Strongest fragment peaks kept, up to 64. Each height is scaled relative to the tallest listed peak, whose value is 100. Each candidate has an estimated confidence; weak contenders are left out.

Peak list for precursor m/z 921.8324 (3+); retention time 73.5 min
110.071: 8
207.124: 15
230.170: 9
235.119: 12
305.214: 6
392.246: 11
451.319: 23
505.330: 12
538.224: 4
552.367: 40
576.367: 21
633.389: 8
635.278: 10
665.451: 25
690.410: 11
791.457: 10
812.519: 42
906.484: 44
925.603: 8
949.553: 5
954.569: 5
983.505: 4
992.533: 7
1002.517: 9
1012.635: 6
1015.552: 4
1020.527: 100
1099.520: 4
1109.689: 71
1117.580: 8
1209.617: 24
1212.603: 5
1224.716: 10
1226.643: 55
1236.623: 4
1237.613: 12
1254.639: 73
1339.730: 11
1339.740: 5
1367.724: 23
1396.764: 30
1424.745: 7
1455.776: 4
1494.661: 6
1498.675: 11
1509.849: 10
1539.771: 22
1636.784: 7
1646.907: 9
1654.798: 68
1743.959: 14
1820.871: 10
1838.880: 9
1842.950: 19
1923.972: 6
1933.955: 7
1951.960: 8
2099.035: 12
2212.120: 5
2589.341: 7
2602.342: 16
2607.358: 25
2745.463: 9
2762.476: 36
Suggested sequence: [TMTpro]-SIAGGTDNPHIGDDPSIFITK[TMTpro], 99%
Mods: a TMTpro tag on the N-terminus and a TMTpro tag on K21 | Chemical formula: C110[13C]14H197N27[15N]4O39 | Theoretical neutral mass: 2762.4736 Da | Source protein: Disks large homolog 4 (Dlg4, P31016) | Position in protein: 78-98 | Taxon: Rattus norvegicus | Observed mass: 2762.475 Da | Order taken from the database: none
Ions assigned: y1 451.319; y2 552.367; y3 665.451; y4 812.519; y5 925.603; y6 1012.635; y7 1109.689; y8 1224.716; y9 1339.740; y10 1396.764; y11 1509.849; y12 1646.907; y13 1743.959; b1 392.246; b2 505.330; b3 576.367; b4 633.389; b5 690.410; b6 791.457; b7 906.484; b8 1020.527; b9 1117.580; b10 1254.639; b11 1367.724; b12 1424.745; b13 1539.771; b14 1654.798; b16 1838.880; b17 1951.960; b18 2099.035; b19 2212.120; b8-H2O 1002.517; b10-H2O 1236.623; b10-NH3 1237.613; b14-H2O 1636.784; b16-H2O 1820.871; b17-H2O 1933.955; a8 992.533; a10 1226.643; a11 1339.730; a17 1923.972; int(PH-CO) 207.124; int(PH) 235.119; int(PHIGDD) 635.278; imm(H) 110.071; whole tag 305.214

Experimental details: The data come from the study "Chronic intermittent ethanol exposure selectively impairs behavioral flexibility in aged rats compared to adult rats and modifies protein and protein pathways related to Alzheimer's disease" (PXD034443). Taxonomy: Rattus norvegicus. The protein sample was treated with trypsin for digestion. For these measurements the instrument was Q Exactive HF.